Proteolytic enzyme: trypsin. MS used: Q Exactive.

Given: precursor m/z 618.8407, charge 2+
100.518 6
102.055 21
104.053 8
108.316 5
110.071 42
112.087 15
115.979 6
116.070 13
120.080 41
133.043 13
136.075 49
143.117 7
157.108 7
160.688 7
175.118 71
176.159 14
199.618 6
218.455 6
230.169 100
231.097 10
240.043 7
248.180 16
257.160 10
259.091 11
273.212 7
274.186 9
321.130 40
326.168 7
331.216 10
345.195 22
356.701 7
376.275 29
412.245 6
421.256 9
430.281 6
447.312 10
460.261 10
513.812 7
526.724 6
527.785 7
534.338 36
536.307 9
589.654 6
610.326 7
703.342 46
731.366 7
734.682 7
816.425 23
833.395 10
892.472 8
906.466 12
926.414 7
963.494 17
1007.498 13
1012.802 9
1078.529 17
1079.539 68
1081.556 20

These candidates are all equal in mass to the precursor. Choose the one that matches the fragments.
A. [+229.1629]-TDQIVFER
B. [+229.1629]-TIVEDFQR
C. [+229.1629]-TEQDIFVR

Candidate C. Looking at matched b and y ions, we get 3 for A, 3 for B and 10 for C.

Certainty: 0.99
Peak labels:
102.055,imm. E
112.087,imm. R-NH3
120.080,imm. F
157.108,y1-H2O
175.118,y1
230.169,whole tag
257.160,y2-NH3
274.186,y2
331.216,b1
421.256,y3
460.261,b2
534.338,y4
610.326,precursor-NH3++
703.342,b4
816.425,b5
906.466,y7
963.494,b6